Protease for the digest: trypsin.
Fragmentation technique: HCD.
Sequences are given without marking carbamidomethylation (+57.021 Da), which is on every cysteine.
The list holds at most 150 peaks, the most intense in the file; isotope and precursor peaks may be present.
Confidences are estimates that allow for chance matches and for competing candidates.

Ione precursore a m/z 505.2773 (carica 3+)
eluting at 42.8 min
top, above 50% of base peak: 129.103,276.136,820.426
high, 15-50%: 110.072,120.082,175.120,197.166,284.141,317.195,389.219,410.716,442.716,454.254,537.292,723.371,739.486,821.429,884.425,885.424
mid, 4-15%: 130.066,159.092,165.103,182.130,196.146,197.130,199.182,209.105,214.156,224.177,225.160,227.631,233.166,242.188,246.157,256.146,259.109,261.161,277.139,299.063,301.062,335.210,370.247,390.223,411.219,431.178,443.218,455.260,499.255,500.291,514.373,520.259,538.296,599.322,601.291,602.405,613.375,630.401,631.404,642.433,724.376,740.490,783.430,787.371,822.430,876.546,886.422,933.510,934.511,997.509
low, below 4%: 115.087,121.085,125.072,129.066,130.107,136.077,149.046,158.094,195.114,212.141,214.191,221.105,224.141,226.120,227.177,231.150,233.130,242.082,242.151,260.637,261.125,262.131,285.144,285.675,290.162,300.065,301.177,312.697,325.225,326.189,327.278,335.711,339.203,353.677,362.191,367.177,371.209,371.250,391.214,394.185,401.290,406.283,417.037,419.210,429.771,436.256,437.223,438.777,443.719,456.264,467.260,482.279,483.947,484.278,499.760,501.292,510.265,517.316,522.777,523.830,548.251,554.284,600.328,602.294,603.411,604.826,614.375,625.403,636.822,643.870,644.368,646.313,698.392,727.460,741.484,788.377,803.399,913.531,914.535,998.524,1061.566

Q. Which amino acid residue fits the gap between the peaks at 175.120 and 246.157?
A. For a gap of 71.037, the match is alanine (A), with residue mass 71.037.

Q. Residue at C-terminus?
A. Arginine, R.

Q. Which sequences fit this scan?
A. KIFQIPWM[Oxidation]HAAR - near certain, 99%

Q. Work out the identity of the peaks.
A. 175.120 = y1 | 246.157 = y2 | 317.195 = y3 | 454.254 = y4 | 227.631 = y4(2+) | 601.291 = y5 | 787.371 = y6 | 394.185 = y6(2+) | 884.425 = y7 | 442.716 = y7(2+) | 997.509 = y8 | 499.255 = y8(2+) | 636.822 = y10(2+) | 242.188 = b2 | 517.316 = b4 | 630.401 = b5 | 727.460 = b6 | 913.531 = b7 | 599.322 = b9(2+) | 158.094 = y1-17 | 537.292 = y5-64 | 723.371 = y6-64 | 362.191 = y6-64(2+) | 820.426 = y7-64 | 410.716 = y7-64(2+) | 933.510 = y8-64 | 467.260 = y8-64(2+) | 1061.566 = y9-64 | 604.826 = y10-64(2+) | 224.177 = b2-18 | 225.160 = b2-17 | 500.291 = b4-17 | 613.375 = b5-17 | 214.191 = a2 | 602.405 = a5 | 483.947 = p-64(3+) | 339.203 = internal QIP | 389.219 = internal IFQ | 431.178 = internal PWM[Oxidation] | 110.072 = immonium H | 120.082 = immonium F | 159.092 = immonium W | 121.085 = immonium F M+1 | 390.223 = internal IFQ M+1 | 411.219 = y7-64(2+) M+1 | 443.218 = y7(2+) M+1 | 443.719 = y7(2+) M+2 | 455.260 = y4 M+1 | 456.264 = y4 M+2 | 484.278 = p-64(3+) M+1 | 499.760 = y8(2+) M+1 | 501.292 = b4-17 M+1 | 538.296 = y5-64 M+1 | 602.294 = y5 M+1 | 603.411 = a5 M+1 | 614.375 = b5-17 M+1 | 631.404 = b5 M+1 | 724.376 = y6-64 M+1 | 788.377 = y6 M+1 | 821.429 = y7-64 M+1 | 822.430 = y7-64 M+2 | 885.424 = y7 M+1 | 886.422 = y7 M+2 | 914.535 = b7 M+1 | 934.511 = y8-64 M+1